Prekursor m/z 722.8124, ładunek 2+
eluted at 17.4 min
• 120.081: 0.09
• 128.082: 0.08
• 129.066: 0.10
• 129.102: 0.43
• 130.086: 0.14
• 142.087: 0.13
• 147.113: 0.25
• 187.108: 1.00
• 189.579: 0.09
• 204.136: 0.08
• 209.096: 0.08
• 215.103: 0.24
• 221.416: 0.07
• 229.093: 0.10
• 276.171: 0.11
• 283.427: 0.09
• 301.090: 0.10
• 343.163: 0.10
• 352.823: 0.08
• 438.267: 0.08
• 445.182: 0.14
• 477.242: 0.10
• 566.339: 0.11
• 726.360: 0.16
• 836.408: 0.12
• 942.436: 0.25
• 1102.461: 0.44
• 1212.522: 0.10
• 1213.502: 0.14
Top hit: DVQC[+57.0215]TDC[+57.0215]GSFKK (high)
Elemental formula: C58H93N17O22S2; Theoretical neutral mass: 1443.6123 Da; Precursor error: -1.4 ppm; Intensity explained: 71%; Observed mass: 1443.610 Da; Order not shown by the fragments: D1-V2, T5-D6, G8-K11
What each peak is:
ion	m/z
a2	187.108
y9	1102.461
y1-18	129.102
y1	147.113
y8	942.436
b2	215.103
y6	726.360
y1-17	130.086
y10-17	1213.502
y5	566.339
internal FK	276.171
y10-18	1212.522
b3	343.163
immonium F	120.081

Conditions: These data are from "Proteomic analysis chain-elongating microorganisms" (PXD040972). The protease here was trypsin. Data were collected with HCD fragmentation on Q Exactive.